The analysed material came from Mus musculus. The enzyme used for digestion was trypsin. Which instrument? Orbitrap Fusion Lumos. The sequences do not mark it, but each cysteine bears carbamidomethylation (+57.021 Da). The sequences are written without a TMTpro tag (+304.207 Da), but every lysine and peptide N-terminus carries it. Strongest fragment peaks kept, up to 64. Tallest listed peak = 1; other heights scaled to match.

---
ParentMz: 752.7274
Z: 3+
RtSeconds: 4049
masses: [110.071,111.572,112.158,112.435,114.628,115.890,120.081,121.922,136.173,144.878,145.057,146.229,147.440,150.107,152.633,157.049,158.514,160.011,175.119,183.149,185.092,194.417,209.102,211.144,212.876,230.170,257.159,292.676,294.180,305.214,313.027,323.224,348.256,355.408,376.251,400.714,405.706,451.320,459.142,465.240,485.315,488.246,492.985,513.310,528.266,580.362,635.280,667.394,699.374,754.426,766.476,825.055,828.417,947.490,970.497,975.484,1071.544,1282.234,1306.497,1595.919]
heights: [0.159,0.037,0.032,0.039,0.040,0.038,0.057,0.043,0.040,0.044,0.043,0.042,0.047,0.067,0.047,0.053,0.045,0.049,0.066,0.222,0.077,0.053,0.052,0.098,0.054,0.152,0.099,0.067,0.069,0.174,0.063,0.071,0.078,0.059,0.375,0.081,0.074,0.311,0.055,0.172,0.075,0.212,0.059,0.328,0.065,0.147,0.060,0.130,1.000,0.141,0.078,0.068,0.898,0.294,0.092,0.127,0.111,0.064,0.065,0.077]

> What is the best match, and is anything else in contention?
1) AHADEFPLTTDSSEK | 99%

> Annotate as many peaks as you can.
H immonium at 110.071; F immonium at 120.081; internal-PL-CO at 183.149; internal-HA at 209.102; internal-PL at 211.144; b2^2 at 257.159; b3^2 at 292.676; cleaved tag at 305.214; a1 at 348.256; b1 at 376.251; b5-H2O^2 at 405.706; y1 at 451.320; a2 at 485.315; b6^2 at 488.246; b2 at 513.310; internal-PLTTD at 528.266; y2 at 580.362; y3 at 667.394; b4 at 699.374; y4 at 754.426; b5 at 828.417; a6 at 947.490; y6 at 970.497; b6 at 975.484; y7 at 1071.544

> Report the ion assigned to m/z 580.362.
m/z: 580.362 | Ion: y2 | Description: the last 2 residues (EK), charge 1+

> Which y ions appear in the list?
y1, y2, y3, y4, y6 and y7.